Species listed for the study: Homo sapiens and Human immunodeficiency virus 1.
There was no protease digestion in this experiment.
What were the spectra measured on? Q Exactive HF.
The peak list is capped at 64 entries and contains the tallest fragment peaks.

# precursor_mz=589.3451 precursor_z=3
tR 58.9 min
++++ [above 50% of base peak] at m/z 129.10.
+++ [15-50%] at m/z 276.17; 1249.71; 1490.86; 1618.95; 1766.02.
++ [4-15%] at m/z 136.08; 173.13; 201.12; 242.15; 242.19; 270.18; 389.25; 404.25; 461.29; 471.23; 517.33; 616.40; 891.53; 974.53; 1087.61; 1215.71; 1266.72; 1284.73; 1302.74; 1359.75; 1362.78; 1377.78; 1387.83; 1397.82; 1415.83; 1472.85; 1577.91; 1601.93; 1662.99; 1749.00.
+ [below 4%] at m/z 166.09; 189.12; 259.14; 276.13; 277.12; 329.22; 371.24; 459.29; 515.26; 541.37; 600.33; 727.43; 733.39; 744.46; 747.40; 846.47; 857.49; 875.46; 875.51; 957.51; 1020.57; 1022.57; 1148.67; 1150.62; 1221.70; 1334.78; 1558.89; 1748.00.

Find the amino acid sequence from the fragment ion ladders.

Precursor: m/z 589.3451; charge: 3+; neutral mass: 1765.013 Da.

For the y series, read from the C-terminus and start from water plus a proton (19.018):
y2 189.12: +170.10 = a gap, perhaps A + V, or G + L/I
y4 404.25: +215.13 = a gap, perhaps K + S
y5 517.33: +113.08 = L/I
y6 616.40: +99.07 = V
y7 744.46: +128.06 = Q
y8 891.53: +147.07 = F
y9 1020.57: +129.04 = E
y10 1148.67: +128.10 = K
y12 1377.78: +229.11 = a gap, perhaps Q + T
y14 1618.95: +241.17 = a gap, perhaps K + L/I
Mass difference, last y ion to MH+: 147.07 = F

Here is the b series, read from the N-terminus and starting from a proton (1.007):
b2 276.17: +275.16 = a gap, perhaps F + K
b3 389.25: +113.08 = L/I
b? 875.51: +486.26 = a gap, not read here
b? 1022.57: +147.06 = F
b? 1150.62: +128.05 = Q
b? 1362.78: +212.16 = a gap, perhaps L/I + V
b? 1577.91: +215.13 = a gap, perhaps K + S
Difference between MH+ less water and the last b ion: 170.10 = a gap, perhaps A + V, or G + L/I

Joining the ladders at b 276.17 and y 1618.95: 128.09 = K

What the steps support is FKL[229.11]KEFQVL[215.13][170.10]; they leave the rest open. L is written for L/I.

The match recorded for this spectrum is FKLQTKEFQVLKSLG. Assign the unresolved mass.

QT weighs 229.106, for the gap of 229.11.
KS weighs 215.127, for the gap of 215.13.
LG weighs 170.106, for the gap of 170.10.
Calculated mass 1765.014 Da; observed 1765.013 Da.

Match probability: 99%
What each peak is: 173.13 -> internal SL-CO, 189.12 -> y2, 201.12 -> internal SL, 242.15 -> internal LQ, 242.19 -> internal KL, 259.14 -> b2-NH3, 276.13 -> internal FQ, 276.17 -> b2, 277.12 -> internal EF, 329.22 -> internal LKS, 371.24 -> b3-H2O, 389.25 -> b3, 404.25 -> y4, 517.33 -> y5, 616.40 -> y6, 727.43 -> y7-NH3, 744.46 -> y7, 857.49 -> b7-H2O, 875.51 -> b7, 891.53 -> y8, 1020.57 -> y9, 1022.57 -> b8, 1148.67 -> y10, 1150.62 -> b9, 1334.78 -> a11, 1359.75 -> y12-H2O, 1362.78 -> b11, 1377.78 -> y12, 1577.91 -> b13, 1601.93 -> y14-NH3, 1618.95 -> y14, 1766.02 -> precursor